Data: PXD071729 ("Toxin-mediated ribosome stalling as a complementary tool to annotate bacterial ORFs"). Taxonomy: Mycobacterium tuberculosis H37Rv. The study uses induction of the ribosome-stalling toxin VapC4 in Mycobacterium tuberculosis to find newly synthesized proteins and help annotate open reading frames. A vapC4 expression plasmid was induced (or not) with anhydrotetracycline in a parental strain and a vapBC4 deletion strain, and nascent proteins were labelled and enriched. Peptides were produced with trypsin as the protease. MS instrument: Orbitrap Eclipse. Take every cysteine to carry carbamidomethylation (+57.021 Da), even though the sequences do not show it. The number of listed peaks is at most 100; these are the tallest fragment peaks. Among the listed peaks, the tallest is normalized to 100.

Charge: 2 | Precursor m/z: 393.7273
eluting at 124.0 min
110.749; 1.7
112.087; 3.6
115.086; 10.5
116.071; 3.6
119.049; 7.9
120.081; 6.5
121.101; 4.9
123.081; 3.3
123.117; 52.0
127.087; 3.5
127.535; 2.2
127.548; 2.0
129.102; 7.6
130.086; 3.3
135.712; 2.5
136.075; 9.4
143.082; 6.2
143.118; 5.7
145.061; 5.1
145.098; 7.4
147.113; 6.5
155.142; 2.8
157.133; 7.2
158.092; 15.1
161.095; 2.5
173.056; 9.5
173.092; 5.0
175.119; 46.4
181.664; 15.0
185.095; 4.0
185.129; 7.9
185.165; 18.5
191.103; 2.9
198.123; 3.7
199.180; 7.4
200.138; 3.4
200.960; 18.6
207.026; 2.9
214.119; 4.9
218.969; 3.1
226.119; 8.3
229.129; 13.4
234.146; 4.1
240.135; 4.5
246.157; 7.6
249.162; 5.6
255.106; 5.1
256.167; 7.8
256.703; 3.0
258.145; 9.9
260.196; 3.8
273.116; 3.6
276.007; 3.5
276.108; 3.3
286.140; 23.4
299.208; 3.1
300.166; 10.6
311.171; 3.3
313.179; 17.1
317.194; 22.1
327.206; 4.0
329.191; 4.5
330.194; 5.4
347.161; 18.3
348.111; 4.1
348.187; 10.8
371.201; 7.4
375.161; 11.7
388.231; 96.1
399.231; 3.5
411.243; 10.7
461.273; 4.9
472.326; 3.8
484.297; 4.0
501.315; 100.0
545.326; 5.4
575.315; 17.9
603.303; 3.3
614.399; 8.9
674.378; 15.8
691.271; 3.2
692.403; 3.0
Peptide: DGLLAAAR
Probability: 99%
Chemical formula: C33H59N11O11
Theoretical neutral mass: 785.4396 Da
Mass error: +0.6 ppm
Matched intensity: 50%
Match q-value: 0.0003
Species: Mycobacterium tuberculosis
Precursor neutral mass: 785.440 Da
Residues whose order the peaks leave open: D1-G2
Identified fragments:
- R-NH3 immonium, 112.087
- internal-AA-CO, 115.086
- internal-AA, 143.082
- a2, 145.061
- internal-LA-CO, 157.133
- y1-NH3, 158.092
- b2, 173.056
- y1, 175.119
- internal-LA, 185.129
- internal-AAA, 214.119
- y2-NH3, 229.129
- y2, 246.157
- internal-LAA, 256.167
- a3, 258.145
- b3, 286.140
- y3-NH3, 300.166
- y3, 317.194
- y4-NH3, 371.201
- y4, 388.231
- y5, 501.315
- y6, 614.399